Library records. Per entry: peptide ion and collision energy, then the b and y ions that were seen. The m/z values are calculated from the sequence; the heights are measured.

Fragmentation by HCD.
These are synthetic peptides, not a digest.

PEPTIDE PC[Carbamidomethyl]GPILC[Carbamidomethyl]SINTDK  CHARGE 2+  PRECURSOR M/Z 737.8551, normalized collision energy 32
147.11	160 y1+
258.09	939 b2+
262.14	170 y2+
315.11	509 b3+
363.19	220 y3+
412.16	50 b4+
477.23	360 y4+
525.25	280 b5+
580.80	220 y10++
590.31	130 y5+
609.31	50 y11++
638.33	190 b6+
677.35	370 y6+
689.33	140 y12++
798.36	80 b7+
837.38	749 y7+
885.40	50 b8+
950.46	739 y8+
998.48	30 b9+
1063.55	140 y9+
1112.52	40 b10+
1160.60	410 y10+
1213.57	20 b11+
1217.62	999 y11+
1328.60	40 b12+
1377.65	320 y12+

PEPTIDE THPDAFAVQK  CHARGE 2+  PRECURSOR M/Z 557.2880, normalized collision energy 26
147.11	30 y1+
239.11	729 b2+
275.17	30 y2+
374.24	20 y3+
438.23	30 y8++
445.28	10 y4+
506.76	50 y9++
663.38	40 y6+
740.34	30 b7+
778.41	20 y7+
839.40	30 b8+
875.46	999 y8+
967.46	20 b9+

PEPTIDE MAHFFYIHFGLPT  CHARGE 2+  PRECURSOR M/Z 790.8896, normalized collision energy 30
120.07	20 y1+
217.12	999 y2+
330.20	30 y3+
340.14	420 b3+
387.22	30 y4+
487.21	110 b4+
524.25	180 b8++
534.29	20 y5+
597.78	70 b9++
626.29	380 b10++
634.28	90 b5+
671.35	70 y6+
682.83	100 b11++
689.85	60 y11++
725.37	10 y12++
784.44	20 y7+
797.34	150 b6+
910.43	180 b7+
947.50	20 y8+
1047.49	50 b8+
1094.57	60 y9+
1194.56	30 b9+
1241.64	50 y10+
1251.58	70 b10+
1364.66	90 b11+

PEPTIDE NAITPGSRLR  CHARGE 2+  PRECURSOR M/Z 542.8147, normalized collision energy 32
175.12	420 y1+
186.09	739 b2+
288.20	80 y2+
299.17	519 b3+
343.21	440 y6++
393.73	340 y7++
400.22	280 b4+
450.27	320 y8++
485.79	200 y9++
497.27	60 b5+
588.36	70 y5+
685.41	999 y6+
786.46	539 y7+
797.43	80 b8+
899.54	200 y8+
910.51	130 b9+

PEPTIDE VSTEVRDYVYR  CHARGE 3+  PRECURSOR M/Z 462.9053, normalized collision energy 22
187.11	160 b2+
338.18	10 y2+
436.22	20 y6++
485.76	110 y7++
550.28	110 y8++
600.31	10 y4+
600.80	799 y9++
644.32	999 y10++

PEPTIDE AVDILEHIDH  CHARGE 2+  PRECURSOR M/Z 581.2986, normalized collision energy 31
156.08	999 y1+
171.11	370 b2+
271.10	140 y2+
286.14	759 b3+
382.19	110 y6++
384.19	150 y3+
399.22	160 b4+
438.73	130 y7++
496.25	300 y8++
512.31	30 b5+
521.25	290 y4+
545.78	120 y9++
641.35	20 b6+
650.29	320 y5+
763.37	529 y6+
778.41	40 b7+
876.46	150 y7+
891.49	50 b8+
991.48	599 y8+
1006.52	110 b9+

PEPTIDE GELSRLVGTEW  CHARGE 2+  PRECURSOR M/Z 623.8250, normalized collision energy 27
187.07	100 b2+
205.10	529 y1+
300.16	20 b3+
334.14	120 y2+
387.19	30 b4+
435.19	20 y3+
457.26	20 b9++
492.21	100 y4+
521.78	30 b10++
530.79	20 y9++
543.29	80 b5+
591.28	50 y5+
656.37	130 b6+
704.36	10 y6+
755.44	659 b7+
812.46	120 b8+
860.46	30 y7+
913.51	330 b9+
947.49	150 y8+
1042.55	999 b10+
1060.58	120 y9+

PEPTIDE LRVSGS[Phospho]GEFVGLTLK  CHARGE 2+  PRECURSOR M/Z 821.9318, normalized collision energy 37
147.11	999 y1+
260.20	779 y2+
270.19	160 b2+
361.24	659 y3+
369.26	80 b3+
456.29	80 b4+
474.33	130 y4+
507.23	90 b9++
531.35	579 y5+
630.42	170 y6+
777.49	120 y7+
866.38	380 b8+
1013.45	430 b9+
1112.51	180 b10+
1169.54	350 b11+

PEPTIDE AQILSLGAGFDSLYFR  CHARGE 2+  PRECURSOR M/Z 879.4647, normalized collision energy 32
175.12	80 y1+
200.10	999 b2+
313.19	509 b3+
322.19	60 y2+
426.27	50 b4+
485.25	60 y3+
513.30	60 b5+
626.39	10 b6+
685.37	260 y5+
800.39	60 y6+
947.46	50 y7+
1004.48	270 y8+
1075.52	140 y9+
1132.54	569 y10+
1245.63	170 y11+
1332.66	320 y12+
1445.74	150 y13+
1558.83	50 y14+

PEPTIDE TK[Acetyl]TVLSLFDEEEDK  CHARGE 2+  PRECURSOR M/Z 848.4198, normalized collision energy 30
147.11	40 y1+
262.14	90 y2+
272.16	999 b2+
373.21	559 b3+
391.18	60 y3+
472.28	170 b4+
520.22	100 y4+
585.36	60 b5+
649.27	180 y5+
764.29	210 y6+
911.36	390 y7+
1024.45	300 y8+
1111.48	999 y9+
1224.56	789 y10+
1305.66	10 b11+
1323.63	390 y11+
1424.68	869 y12+

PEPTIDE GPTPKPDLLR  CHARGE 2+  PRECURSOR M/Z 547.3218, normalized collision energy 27
155.08	240 b2+
175.12	180 y1+
256.13	340 b3+
371.23	40 y6++
401.29	280 y3+
419.76	809 y7++
460.27	20 b9++
470.28	210 y8++
481.28	10 b5+
516.31	60 y4+
518.81	40 y9++
613.37	669 y5+
693.36	180 b7+
741.46	70 y6+
806.44	30 b8+
838.51	999 y7+
919.52	90 b9+
939.56	180 y8+

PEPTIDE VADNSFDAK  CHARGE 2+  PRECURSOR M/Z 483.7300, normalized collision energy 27
147.11	40 y1+
171.11	500 b2+
218.15	190 y2+
286.14	70 b3+
333.18	70 y3+
400.18	20 b4+
434.20	30 y8++
480.25	70 y4+
567.28	120 y5+
681.32	210 y6+
749.31	10 b7+
796.35	999 y7+
867.38	699 y8+

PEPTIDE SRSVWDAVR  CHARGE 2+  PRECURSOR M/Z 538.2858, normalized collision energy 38
175.12	729 y1+
244.14	120 b2+
274.19	50 y2+
308.66	20 b5++
331.17	60 b3+
345.22	839 y3+
366.18	50 b6++
401.70	20 b7++
430.24	70 b4+
460.25	160 y4+
494.77	30 y8++
616.32	80 b5+
646.33	350 y5+
731.35	999 b6+
745.40	160 y6+
802.38	390 b7+
832.43	509 y7+
901.45	90 b8+